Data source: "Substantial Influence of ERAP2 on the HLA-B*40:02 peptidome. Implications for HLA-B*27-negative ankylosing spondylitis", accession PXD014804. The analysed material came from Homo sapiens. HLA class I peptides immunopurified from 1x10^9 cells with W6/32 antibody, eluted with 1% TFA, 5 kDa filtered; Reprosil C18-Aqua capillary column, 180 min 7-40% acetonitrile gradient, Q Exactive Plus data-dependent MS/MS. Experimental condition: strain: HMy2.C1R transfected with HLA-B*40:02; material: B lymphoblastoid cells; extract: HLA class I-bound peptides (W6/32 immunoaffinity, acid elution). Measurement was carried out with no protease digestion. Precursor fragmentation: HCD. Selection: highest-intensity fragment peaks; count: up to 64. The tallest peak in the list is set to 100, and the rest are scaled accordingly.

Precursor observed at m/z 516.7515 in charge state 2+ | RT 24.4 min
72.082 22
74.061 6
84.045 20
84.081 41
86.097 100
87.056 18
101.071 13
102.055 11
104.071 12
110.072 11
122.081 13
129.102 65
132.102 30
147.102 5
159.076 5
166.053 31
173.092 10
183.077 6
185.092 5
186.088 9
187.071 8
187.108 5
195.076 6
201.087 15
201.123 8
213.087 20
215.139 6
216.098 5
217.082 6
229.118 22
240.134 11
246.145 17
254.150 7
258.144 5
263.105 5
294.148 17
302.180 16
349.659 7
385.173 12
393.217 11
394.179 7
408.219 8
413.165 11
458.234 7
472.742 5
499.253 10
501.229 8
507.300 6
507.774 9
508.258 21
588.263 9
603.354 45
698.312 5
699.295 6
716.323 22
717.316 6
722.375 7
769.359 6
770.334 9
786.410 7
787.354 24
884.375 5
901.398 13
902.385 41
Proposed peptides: {"KENESQANL": "99%"}
PTMs: none
Molecular formula: C41H69N13O18
Calculated monoisotopic mass: 1031.4884 Da
Error: +0.1 ppm
Share of listed intensity explained: 45%
Backbone bonds with an ion: 6 of 8
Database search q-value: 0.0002
Protein match: EF-hand calcium-binding domain-containing protein 7 (EFCAB7, A8K855)
Protein's organism: Homo sapiens
Observed mass: 1031.488 Da
Residues the ladder does not order: K1-E2, N3-E4
Annotation: imm(E-H2O) 84.045, imm(K-NH3) 84.081, imm(L/I) 86.097, imm(N) 87.056, imm(Q) 101.071, imm(E) 102.055, y1 132.102, y2-NH3 229.118, b2-H2O 240.134, y2 246.145, b2 258.144, b6-H2O^2+ 349.659, b7-H2O^2+ 385.173, b7^2+ 394.179, b4 501.229, b5 588.263, b6-H2O 698.312, b6-NH3 699.295, b6 716.323, b7-H2O 769.359, b7-NH3 770.334, b7 787.354, b8-NH3 884.375, b8 901.398